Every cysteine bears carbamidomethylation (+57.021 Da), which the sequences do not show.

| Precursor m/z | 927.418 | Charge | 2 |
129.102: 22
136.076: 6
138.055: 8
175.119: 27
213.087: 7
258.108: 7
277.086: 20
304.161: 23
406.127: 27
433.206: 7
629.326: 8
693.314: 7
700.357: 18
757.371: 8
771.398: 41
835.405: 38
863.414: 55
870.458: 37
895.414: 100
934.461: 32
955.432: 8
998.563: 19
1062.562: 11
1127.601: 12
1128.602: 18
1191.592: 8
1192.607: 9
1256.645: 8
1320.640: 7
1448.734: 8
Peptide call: M[+15.9949]EEQEEKVAAM[+15.9949]LEER - almost certain, 99%
Elemental formula: C74H124N20O31S2 | Matched intensity: 70% | Cleavages seen: 11 of 14 | Protein: Myosin motor domain-containing protein (DPMN_026642, A0A9D4RDQ0) | Location: 824-838 | Neutral mass: 1852.821 Da
Marked peaks: 895.414 -> p-CH4SO++ | 771.398 -> y7-CH4SO | 835.405 -> y7 | 934.461 -> y8 | 175.119 -> y1 | 406.127 -> b3 | 304.161 -> y2 | 277.086 -> b2 | 998.563 -> y9-CH4SO | 700.357 -> y6-CH4SO | 1127.601 -> y10-CH4SO | 1062.562 -> y9 | 1191.592 -> y10 | 955.432 -> b8-CH4SO | 629.326 -> y5-CH4SO | 1256.645 -> y11-CH4SO | 1320.640 -> y11 | 693.314 -> y5 | 433.206 -> y3 | 213.087 -> b2-CH4SO

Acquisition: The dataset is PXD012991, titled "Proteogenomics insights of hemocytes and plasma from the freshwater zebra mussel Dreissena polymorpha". The sample was taken from Dreissena polymorpha. The digesting enzyme was trypsin. Acquired on Q Exactive.